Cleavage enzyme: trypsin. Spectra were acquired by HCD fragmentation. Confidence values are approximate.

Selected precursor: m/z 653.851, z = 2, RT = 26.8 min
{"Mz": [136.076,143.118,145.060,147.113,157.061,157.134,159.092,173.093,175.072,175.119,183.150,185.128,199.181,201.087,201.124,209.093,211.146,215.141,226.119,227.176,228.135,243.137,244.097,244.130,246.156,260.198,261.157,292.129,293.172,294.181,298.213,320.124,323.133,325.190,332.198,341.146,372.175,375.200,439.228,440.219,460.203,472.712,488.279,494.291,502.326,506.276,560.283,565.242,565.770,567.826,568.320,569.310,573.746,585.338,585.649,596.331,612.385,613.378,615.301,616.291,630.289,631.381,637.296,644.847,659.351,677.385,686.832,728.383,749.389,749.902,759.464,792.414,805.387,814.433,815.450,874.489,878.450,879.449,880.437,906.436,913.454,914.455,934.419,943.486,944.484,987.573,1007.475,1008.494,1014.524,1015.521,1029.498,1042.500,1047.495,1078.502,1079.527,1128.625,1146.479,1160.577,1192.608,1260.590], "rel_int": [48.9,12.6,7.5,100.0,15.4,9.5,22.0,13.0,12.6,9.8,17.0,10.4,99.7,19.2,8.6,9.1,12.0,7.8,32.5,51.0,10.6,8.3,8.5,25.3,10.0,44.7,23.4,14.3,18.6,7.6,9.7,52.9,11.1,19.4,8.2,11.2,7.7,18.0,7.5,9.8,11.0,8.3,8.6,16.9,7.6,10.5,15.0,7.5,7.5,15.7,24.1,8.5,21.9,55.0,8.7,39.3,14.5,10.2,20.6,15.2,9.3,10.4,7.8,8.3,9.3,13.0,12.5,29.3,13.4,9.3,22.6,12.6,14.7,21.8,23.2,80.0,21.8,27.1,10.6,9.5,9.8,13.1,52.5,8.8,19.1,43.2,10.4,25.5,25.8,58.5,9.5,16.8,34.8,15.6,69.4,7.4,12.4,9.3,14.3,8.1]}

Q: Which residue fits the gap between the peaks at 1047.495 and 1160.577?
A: Gap 113.082: leucine or isoleucine (L/I), residue mass 113.084.

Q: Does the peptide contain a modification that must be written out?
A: No, none to report.

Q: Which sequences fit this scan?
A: DGFIDKEEIIK 0.99

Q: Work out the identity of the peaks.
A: 147.113: y1 | 874.489: y7 | 320.124: b3 | 934.419: b8 | 260.198: y2 | 987.573: y8 | 596.331: y10(2+) | 1047.495: b9 | 759.464: y6 | 494.291: y8(2+) | 567.826: y9(2+) | 292.129: a3 | 1029.498: b9-H2O | 1160.577: b10 | 644.847: p-H2O(2+) | 372.175: EEI internal | 502.326: y4 | 145.060: a2
Further peaks fit a co-eluting peptide: SDKEWNRDDLLPLNNK [z=3] - 261.157: y2 | 375.200: y3 | 460.203: b4 | 585.338: y5 | 1146.479: b9